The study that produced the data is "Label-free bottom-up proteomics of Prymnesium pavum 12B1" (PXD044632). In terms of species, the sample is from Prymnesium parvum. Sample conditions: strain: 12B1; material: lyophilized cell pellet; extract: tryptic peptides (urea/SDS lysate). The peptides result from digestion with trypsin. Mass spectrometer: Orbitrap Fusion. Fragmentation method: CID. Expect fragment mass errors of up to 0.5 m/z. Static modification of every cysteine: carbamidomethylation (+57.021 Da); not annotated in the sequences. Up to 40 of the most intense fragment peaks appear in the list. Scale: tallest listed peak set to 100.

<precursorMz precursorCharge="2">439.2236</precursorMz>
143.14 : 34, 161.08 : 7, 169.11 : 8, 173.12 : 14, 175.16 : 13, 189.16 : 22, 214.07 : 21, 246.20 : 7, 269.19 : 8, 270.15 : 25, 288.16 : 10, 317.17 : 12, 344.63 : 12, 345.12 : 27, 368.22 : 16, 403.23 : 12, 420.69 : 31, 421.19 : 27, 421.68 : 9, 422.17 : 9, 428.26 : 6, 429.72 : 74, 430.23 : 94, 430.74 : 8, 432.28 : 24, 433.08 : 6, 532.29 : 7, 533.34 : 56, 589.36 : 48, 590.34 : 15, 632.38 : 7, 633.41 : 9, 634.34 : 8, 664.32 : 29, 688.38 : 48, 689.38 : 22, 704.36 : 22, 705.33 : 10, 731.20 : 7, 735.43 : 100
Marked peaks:
y2 +VK	246.20
y4 +GE	432.28
y5 +T	533.34
y6 +M	664.32
y7 +A	735.43
y7++	368.22
b2 +AA	143.14
b3 +A	214.07
b4 +M	345.12
b7 +TGE	632.38
b5-H2O	428.26
a4	317.17
p-H2O++	430.23
Best candidate: AAAMTGEVK (99%)
PTMs: none | Elemental formula: C36H64N10O13S | Calculated mass: 876.4375 Da | Matched intensity: 47% | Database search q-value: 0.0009 | Source protein: Ribulose bisphosphate carboxylase large chain (rbcL, Q9GFX2) | Location: 203-211 | Neutral mass: 876.433 Da | Peptide ends: one end was not made by the enzyme